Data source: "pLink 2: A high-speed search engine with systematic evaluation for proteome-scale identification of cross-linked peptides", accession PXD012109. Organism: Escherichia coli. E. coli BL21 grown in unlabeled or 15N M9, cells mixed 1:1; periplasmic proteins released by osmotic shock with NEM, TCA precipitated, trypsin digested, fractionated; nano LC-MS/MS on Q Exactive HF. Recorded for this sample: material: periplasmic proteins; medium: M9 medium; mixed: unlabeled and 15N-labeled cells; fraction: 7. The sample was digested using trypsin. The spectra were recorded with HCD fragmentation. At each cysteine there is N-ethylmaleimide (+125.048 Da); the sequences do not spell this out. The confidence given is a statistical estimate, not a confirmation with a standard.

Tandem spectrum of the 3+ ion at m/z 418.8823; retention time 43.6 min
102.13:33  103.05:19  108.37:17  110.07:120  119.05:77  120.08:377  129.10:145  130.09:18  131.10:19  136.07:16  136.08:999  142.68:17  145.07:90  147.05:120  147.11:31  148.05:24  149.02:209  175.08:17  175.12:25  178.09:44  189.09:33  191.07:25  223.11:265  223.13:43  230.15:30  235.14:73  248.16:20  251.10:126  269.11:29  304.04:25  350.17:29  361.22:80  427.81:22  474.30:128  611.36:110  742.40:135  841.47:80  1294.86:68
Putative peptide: YSYVMHLVSR (very strong)
Backbone bonds with an ion: 7 of 9; From protein: Anthranilate synthase component 1 (trpE, P00895); Order taken from the database: Y1-S2, V8-S9
Fragment ions: 110.07 is imm. H | 136.08 is imm. Y | 175.12 is y(1) | 223.11 is a(2) | 251.10 is b(2) | 269.11 is int(MH) | 350.17 is int(SYV) | 361.22 is y(3) | 474.30 is y(4) | 611.36 is y(5) | 742.40 is y(6) | 841.47 is y(7)